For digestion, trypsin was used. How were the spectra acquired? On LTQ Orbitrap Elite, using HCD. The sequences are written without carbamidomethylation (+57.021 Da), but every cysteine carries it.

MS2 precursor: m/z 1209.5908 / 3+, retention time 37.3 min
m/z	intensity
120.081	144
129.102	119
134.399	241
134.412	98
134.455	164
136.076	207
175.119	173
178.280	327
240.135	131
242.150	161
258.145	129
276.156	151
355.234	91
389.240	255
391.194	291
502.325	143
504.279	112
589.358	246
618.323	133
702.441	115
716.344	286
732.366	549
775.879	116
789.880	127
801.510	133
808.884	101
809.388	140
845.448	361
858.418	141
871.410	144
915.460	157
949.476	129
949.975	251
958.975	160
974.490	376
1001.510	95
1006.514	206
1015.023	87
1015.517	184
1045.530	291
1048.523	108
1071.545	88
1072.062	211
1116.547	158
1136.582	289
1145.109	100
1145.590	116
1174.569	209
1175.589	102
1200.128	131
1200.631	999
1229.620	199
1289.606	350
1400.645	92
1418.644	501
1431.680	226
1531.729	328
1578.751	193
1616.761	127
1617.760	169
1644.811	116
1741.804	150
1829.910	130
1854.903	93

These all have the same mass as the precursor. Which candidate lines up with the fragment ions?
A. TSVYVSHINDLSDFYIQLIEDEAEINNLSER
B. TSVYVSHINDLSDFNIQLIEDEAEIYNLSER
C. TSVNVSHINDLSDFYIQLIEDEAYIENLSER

(A)
Compare the matched b and y ions: 23 for A, 11 for B and 4 for C.

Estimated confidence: 0.99
Peak annotations: 120.081 imm F | 136.076 imm Y | 175.119 y1 | 242.150 internal IQ | 355.234 internal IQL | 391.194 y3 | 504.279 y4 | 618.323 y5 | 716.344 b13²⁺ | 732.366 y6 | 789.880 b14²⁺ | 845.448 y7 | 871.410 b15²⁺ | 974.490 y8 | 1001.510 b9 | 1045.530 y9 | 1048.523 b18²⁺ | 1174.569 y10 | 1229.620 b11 | 1289.606 y11 | 1400.645 y12-H2O | 1418.644 y12 | 1431.680 b13 | 1531.729 y13 | 1578.751 b14 | 1644.811 y14 | 1741.804 b15 | 1854.903 b16